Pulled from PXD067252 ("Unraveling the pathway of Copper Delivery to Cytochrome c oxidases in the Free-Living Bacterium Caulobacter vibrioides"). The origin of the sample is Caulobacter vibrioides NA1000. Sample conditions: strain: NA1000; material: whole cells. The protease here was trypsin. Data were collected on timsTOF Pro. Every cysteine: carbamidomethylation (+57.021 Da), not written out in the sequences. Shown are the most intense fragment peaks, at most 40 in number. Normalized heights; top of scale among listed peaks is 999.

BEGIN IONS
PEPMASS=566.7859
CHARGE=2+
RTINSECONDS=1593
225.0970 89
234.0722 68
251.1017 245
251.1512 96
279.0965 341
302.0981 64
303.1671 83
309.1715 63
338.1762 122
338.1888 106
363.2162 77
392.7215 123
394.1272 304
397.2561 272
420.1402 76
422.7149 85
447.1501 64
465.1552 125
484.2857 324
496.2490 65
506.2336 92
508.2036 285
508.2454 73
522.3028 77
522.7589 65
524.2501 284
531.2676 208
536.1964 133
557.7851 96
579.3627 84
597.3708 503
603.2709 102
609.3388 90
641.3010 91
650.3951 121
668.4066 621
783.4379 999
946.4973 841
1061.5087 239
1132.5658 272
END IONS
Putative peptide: ADYDALSHIK
Match confidence: 0.99
Modifications: none; Calculated monoisotopic mass: 1131.5560 Da; Precursor error: +1.1 ppm; Bonds covered: 7 of 9; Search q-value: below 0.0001; Measured neutral mass: 1131.557 Da; Order taken from the database: H8-K10
Peaks accounted for: 225.10 (int(SH)); 251.10 (int(DY-CO)); 251.15 (int(HI)); 279.10 (int(DY)); 397.26 (y3); 447.15 (b4-H2O); 465.16 (b4); 484.29 (y4); 508.20 (a5); 522.76 (y9-NH3 2+); 531.27 (y9 2+); 536.20 (b5); 557.79 (parent-H2O 2+); 579.36 (y5-H2O); 597.37 (y5); 650.40 (y6-H2O); 668.41 (y6); 783.44 (y7); 946.50 (y8); 1061.51 (y9); 1132.57 (parent)